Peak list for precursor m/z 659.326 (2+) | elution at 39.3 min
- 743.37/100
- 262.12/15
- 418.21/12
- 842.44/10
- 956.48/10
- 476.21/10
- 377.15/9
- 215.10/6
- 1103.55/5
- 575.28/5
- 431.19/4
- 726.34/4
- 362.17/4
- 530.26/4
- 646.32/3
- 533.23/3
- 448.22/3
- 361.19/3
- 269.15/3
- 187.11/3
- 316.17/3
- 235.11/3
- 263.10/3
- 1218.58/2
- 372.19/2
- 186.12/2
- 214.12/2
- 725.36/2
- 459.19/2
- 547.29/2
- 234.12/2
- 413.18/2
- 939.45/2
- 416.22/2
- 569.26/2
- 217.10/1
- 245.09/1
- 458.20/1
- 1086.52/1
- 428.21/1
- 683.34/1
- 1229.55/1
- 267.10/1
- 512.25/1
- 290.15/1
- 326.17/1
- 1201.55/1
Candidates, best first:
1. VDFNVPLDQDR: 0.99
Monoisotopic mass: 1316.6361 Da | Explained intensity: 90% | Backbone bonds with an ion: 9 of 10 | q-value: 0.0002 | Species: Chlorobaculum tepidum | Precursor neutral mass: 1316.637 Da | Order not shown by the fragments: D10-R11
Fragment assignments: int. NV-CO (186.12), a2 (187.11), int. NV (214.12), b2 (215.10), int. FN-CO (234.12), int. DF-CO (235.11), int. FN (262.12), int. DF (263.10), y2 (290.15), int. PLD (326.17), int. FNV (361.19), b3 (362.17), y6^2 (372.19), int. DFN (377.15), y3 (418.21), a4 (448.22), b4-H2O (458.20), b4-NH3 (459.19), b4 (476.21), y4 (533.23), a5 (547.29), int. PLDQD (569.26), b5 (575.28), y5 (646.32), y6-H2O (725.36), y6-NH3 (726.34), y6 (743.37), y7 (842.44), y8-NH3 (939.45), y8 (956.48), y9-NH3 (1086.52), y9 (1103.55), y10-NH3 (1201.55), y10 (1218.58)

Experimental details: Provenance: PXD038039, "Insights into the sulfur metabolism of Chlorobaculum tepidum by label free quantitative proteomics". The biological material was derived from Chlorobaculum tepidum TLS. Protease: trypsin. Fragmentation: HCD.